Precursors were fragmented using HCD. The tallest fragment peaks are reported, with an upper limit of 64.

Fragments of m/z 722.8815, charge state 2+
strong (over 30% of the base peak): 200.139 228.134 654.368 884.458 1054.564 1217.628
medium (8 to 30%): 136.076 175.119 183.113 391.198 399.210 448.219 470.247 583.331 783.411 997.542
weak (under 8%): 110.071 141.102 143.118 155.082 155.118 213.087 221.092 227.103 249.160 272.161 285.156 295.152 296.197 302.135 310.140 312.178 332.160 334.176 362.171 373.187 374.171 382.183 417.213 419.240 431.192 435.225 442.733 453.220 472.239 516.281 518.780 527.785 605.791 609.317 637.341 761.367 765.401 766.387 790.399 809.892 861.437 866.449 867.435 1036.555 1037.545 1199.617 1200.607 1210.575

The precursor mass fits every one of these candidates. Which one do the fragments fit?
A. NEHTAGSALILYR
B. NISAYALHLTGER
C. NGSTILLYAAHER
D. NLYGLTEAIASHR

Answer D: NLYGLTEAIASHR. Compare the matched b and y ions: 1 for A, 4 for B, 2 for C and 17 for D.

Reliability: 0.99
Fragment annotation: {"y1 +R": 175.119, "y2 +H": 312.178, "y3 +S": 399.210, "y4 +A": 470.247, "y5 +I": 583.331, "y6 +A": 654.368, "y7 +E": 783.411, "y8 +T": 884.458, "y8²⁺": 442.733, "y9 +L": 997.542, "y10 +G": 1054.564, "y10²⁺": 527.785, "y11 +Y": 1217.628, "y11²⁺": 609.317, "b2 +NL": 228.134, "b3 +Y": 391.198, "b4 +G": 448.219, "y2-NH3": 295.152, "y3-NH3": 382.183, "y4-NH3": 453.220, "y6-NH3": 637.341, "y7-H2O": 765.401, "y7-NH3": 766.387, "y8-H2O": 866.449, "y8-NH3": 867.435, "y10-H2O": 1036.555, "y10-NH3": 1037.545, "y10-H2O²⁺": 518.780, "y11-H2O": 1199.617, "y11-NH3": 1200.607, "b3-H2O": 373.187, "b3-NH3": 374.171, "b4-NH3": 431.192, "a2": 200.139, "internal YG": 221.092, "internal GLT": 272.161, "internal TEA": 302.135, "internal LYG": 334.176, "internal YGLT": 435.225, "H immonium": 110.071, "Y immonium": 136.076}